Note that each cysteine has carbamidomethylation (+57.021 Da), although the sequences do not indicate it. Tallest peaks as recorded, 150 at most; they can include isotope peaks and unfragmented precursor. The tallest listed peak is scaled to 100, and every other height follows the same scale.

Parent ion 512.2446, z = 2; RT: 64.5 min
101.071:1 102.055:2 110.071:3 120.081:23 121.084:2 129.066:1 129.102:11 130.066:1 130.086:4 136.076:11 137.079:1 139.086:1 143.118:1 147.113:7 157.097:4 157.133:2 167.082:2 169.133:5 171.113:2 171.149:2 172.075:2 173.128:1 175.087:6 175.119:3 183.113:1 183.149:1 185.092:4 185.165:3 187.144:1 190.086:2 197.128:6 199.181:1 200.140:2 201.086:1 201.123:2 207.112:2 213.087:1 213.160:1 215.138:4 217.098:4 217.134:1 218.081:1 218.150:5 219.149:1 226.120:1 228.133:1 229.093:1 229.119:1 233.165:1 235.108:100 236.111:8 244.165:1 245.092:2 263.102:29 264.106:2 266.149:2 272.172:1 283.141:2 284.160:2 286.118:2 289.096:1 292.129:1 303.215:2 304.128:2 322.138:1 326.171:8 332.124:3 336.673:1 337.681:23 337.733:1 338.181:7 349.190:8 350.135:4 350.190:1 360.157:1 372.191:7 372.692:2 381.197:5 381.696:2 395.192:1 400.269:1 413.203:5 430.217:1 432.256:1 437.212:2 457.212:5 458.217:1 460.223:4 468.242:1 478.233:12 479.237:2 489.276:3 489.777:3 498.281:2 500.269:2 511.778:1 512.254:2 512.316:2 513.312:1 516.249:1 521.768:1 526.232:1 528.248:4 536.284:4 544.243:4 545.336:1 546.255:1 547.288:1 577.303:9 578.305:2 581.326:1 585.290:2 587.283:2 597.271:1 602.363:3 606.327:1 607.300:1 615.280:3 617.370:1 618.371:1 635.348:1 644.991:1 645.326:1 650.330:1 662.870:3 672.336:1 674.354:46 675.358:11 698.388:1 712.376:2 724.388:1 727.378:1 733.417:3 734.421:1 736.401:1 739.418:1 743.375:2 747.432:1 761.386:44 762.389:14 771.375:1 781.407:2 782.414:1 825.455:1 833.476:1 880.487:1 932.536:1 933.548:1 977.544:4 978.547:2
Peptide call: DFSPVEMAK
Certainty: 0.99
Other contenders: nothing close
Modified residues: none
Chemical formula: C45H70N10O15S
Theoretical neutral mass: 1022.4743 Da
Bonds covered: 7 of 8
Residues the ladder does not order: D1-F2
Fragment annotation: {"102.055": "immonium E", "120.081": "immonium F", "121.084": "immonium F M+1", "129.102": "y1-18", "130.086": "y1-17", "147.113": "y1", "157.097": "internal SP-28", "167.082": "internal SP-18", "169.133": "internal PV-28", "185.092": "internal SP", "197.128": "internal PV", "200.140": "y2-18", "201.123": "y2-17", "218.150": "y2", "229.119": "internal VE", "235.108": "a2", "236.111": "a2 M+1", "245.092": "b2-18", "263.102": "b2", "264.106": "b2 M+1", "266.149": "internal SPV-18", "284.160": "internal SPV", "322.138": "a3", "326.171": "internal PVE", "332.124": "b3-18", "337.681": "y6(2+)", "338.181": "y6(2+) M+1", "349.190": "y3", "350.135": "b3", "350.190": "y3 M+1", "360.157": "internal VEM", "372.191": "y7-18(2+)", "372.692": "y7-18(2+) M+1", "381.197": "y7(2+)", "381.696": "y7(2+) M+1", "413.203": "internal SPVE", "457.212": "internal PVEM", "458.217": "internal PVEM M+1", "460.223": "y4-18", "478.233": "y4", "479.237": "y4 M+1", "528.248": "b5-18", "546.255": "b5", "577.303": "y5", "578.305": "y5 M+1", "674.354": "y6", "675.358": "y6 M+1", "743.375": "y7-18", "761.386": "y7", "762.389": "y7 M+1"}

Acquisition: For digestion, trypsin was used. The mass spectrometer used was Orbitrap Exploris 480, with HCD as the fragmentation method.